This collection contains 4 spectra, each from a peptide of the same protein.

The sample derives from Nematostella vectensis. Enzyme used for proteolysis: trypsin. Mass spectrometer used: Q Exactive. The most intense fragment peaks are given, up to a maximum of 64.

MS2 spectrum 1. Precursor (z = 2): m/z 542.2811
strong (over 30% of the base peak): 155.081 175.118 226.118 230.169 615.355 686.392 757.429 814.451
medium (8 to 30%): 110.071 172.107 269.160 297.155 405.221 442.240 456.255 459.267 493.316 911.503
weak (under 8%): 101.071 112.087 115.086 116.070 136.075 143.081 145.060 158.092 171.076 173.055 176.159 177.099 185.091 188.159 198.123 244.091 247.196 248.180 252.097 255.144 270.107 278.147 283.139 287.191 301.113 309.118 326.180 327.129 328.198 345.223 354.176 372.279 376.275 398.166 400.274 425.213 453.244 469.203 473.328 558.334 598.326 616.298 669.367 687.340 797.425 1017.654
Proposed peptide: GDPGAAGVNGLR
Confidence: 0.99
Peak assignments: 112.087 [imm. R-NH3] | 115.086 [internal AA-CO] | 143.081 [internal AA] | 145.060 [a(2)] | 155.081 [internal PG] | 158.092 [y(1)-NH3] | 173.055 [b(2)] | 175.118 [y(1)] | 226.118 [internal PGA] | 252.097 [b(3)-H2O] | 270.107 [b(3)] | 297.155 [internal PGAA] | 309.118 [b(4)-H2O] | 327.129 [b(4)] | 328.198 [y(3)-NH3] | 345.223 [y(3)] | 354.176 [internal PGAAG] | 398.166 [b(5)] | 442.240 [y(4)-NH3] | 453.244 [internal PGAAGV] | 456.255 [y(10)++] | 459.267 [y(4)] | 469.203 [b(6)] | 558.334 [y(5)] | 598.326 [y(6)-NH3] | 615.355 [y(6)] | 669.367 [y(7)-NH3] | 686.392 [y(7)] | 757.429 [y(8)] | 797.425 [y(9)-NH3] | 814.451 [y(9)] | 911.503 [y(10)]

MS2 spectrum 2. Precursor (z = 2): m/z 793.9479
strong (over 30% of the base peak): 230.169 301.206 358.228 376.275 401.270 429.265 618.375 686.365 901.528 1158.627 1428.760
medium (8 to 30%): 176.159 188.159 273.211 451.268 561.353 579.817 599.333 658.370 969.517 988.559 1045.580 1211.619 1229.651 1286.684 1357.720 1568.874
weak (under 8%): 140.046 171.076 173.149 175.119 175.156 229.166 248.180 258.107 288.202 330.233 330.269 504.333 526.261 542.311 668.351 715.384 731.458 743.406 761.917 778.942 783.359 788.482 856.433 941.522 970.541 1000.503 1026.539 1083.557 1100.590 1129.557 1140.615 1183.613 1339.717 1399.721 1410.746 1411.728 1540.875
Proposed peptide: [+229.1629]-AGAP[+15.9949]GSP[+15.9949]GLGGQK[+229.1629]
Confidence: 0.90
Peak assignments: 171.076 [internal P[+15.9949]G] | 230.169 [cleaved tag] | 258.107 [internal P[+15.9949]GS] | 273.211 [a(1)] | 301.206 [b(1)] | 330.233 [a(2)] | 358.228 [b(2)] | 376.275 [y(1)] | 401.270 [a(3)] | 429.265 [b(3)] | 451.268 [y(7)++] | 504.333 [y(2)] | 526.261 [internal P[+15.9949]GLGGQ] | 542.311 [b(4)] | 561.353 [y(3)] | 579.817 [y(10)++] | 599.333 [b(5)] | 618.375 [y(4)] | 658.370 [a(6)] | 668.351 [b(6)-H2O] | 686.365 [b(6)] | 731.458 [y(5)] | 788.482 [y(6)] | 856.433 [b(8)] | 901.528 [y(7)] | 941.522 [a(9)] | 969.517 [b(9)] | 970.541 [y(8)-H2O] | 988.559 [y(8)] | 1026.539 [b(10)] | 1045.580 [y(9)] | 1083.557 [b(11)] | 1140.615 [y(10)-H2O] | 1158.627 [y(10)] | 1211.619 [b(12)] | 1286.684 [y(12)]

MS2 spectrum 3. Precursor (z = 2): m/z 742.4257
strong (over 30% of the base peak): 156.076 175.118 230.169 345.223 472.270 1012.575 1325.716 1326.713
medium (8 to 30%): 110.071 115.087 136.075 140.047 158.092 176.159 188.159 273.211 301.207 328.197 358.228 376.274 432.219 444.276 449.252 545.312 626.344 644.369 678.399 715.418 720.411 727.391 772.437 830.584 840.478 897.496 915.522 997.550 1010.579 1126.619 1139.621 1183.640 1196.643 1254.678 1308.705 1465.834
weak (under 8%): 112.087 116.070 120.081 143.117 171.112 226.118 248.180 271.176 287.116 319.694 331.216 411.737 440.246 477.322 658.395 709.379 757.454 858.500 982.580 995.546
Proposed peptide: [+229.1629]-AGNPGTLGLEGLR
Confidence: 0.99
Peak assignments: 112.087 [imm. R-NH3] | 143.117 [internal LG-CO] | 158.092 [y(1)-NH3] | 171.112 [internal LG] | 175.118 [y(1)] | 230.169 [cleaved tag] | 271.176 [y(2)-NH3] | 273.211 [a(1)] | 301.207 [b(1)] | 328.197 [y(3)-NH3] | 345.223 [y(3)] | 358.228 [b(2)] | 444.276 [a(3)] | 472.270 [b(3)] | 626.344 [b(5)] | 644.369 [y(6)] | 709.379 [b(6)-H2O] | 727.391 [b(6)] | 757.454 [y(7)] | 840.478 [b(7)] | 858.500 [y(8)] | 897.496 [b(8)] | 915.522 [y(9)] | 982.580 [a(9)] | 995.546 [y(10)-NH3] | 1010.579 [b(9)] | 1012.575 [y(10)] | 1126.619 [y(11)] | 1139.621 [b(10)] | 1183.640 [y(12)] | 1196.643 [b(11)]

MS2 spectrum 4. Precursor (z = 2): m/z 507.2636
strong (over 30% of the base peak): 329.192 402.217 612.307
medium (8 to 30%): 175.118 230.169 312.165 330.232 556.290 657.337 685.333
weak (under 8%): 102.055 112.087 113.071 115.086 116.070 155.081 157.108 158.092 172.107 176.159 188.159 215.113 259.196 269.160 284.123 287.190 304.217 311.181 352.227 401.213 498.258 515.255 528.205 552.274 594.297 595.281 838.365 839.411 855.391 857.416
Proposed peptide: [+229.1629]-GDPGEPGR
Confidence: 0.99
Peak assignments: 102.055 [imm. E] | 112.087 [imm. R-NH3] | 155.081 [internal PG] | 157.108 [y(1)-H2O] | 158.092 [y(1)-NH3] | 175.118 [y(1)] | 215.113 [y(2)-NH3] | 230.169 [cleaved tag] | 259.196 [a(1)] | 284.123 [internal PGE] | 287.190 [b(1)] | 311.181 [y(3)-H2O] | 312.165 [y(3)-NH3] | 329.192 [y(3)] | 402.217 [b(2)] | 498.258 [prec-H2O++] | 515.255 [y(5)] | 556.290 [b(4)] | 594.297 [y(6)-H2O] | 595.281 [y(6)-NH3] | 612.307 [y(6)] | 657.337 [a(5)] | 685.333 [b(5)] | 839.411 [b(7)]

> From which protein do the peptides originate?
Fibrillar collagen NC1 domain-containing protein (NEMVEDRAFT_v1g205652, A7S288).

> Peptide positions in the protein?
AGAPGSPGLGGQK (523-535), GDPGAAGVNGLR (824-835), GDPGEPGR (889-896), AGNPGTLGLEGLR (948-960).

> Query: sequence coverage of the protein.
Coverage by residue: 46 of 1448 (3%).